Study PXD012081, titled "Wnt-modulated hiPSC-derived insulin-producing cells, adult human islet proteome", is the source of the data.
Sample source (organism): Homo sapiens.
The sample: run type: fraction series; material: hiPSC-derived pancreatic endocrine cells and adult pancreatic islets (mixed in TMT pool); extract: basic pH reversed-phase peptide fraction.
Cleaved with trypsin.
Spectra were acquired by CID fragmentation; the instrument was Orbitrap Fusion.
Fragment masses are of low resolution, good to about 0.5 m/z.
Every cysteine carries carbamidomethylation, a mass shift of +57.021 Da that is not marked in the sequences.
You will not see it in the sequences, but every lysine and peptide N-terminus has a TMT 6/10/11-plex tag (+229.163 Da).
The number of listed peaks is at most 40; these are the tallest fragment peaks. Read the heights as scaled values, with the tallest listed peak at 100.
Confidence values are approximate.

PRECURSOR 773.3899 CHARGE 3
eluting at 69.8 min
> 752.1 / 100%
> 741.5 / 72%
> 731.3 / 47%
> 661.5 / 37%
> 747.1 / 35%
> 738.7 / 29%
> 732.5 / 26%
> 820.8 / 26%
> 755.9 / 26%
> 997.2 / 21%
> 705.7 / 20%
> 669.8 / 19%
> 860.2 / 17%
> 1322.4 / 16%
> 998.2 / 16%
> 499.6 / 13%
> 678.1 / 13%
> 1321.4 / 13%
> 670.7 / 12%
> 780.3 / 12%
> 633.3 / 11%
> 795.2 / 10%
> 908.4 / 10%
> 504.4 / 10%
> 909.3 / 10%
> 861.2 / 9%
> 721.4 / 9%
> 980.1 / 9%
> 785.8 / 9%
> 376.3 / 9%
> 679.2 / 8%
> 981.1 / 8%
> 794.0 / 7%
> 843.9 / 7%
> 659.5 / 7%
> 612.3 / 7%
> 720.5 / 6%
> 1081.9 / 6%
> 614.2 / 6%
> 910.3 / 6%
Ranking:
1. SSLVDEHPEDAEFEQK, probability 99%
Molecular formula: C95[13C]8H158N22[15N]2O36
Calculated monoisotopic mass: 2317.1480 Da
Intensity explained: 39%
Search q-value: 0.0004
Order taken from the database: S1-D5, P8-E9
Fragment annotation: y1+ = 376.3, y2+ = 504.4, y3+ = 633.3, y4+ = 780.3, y9+ = 1321.4, y9++ = 661.5, y11++ = 794.0, b5+ = 731.3, b6+ = 860.2, b7+ = 997.2, b7++ = 499.6, b9++ = 612.3, b10++ = 669.8, b11++ = 705.7, b14++ = 908.4, y11-NH3++ or y11-H2O++ = 785.8, b6+ 13C = 861.2, b7+ 13C = 998.2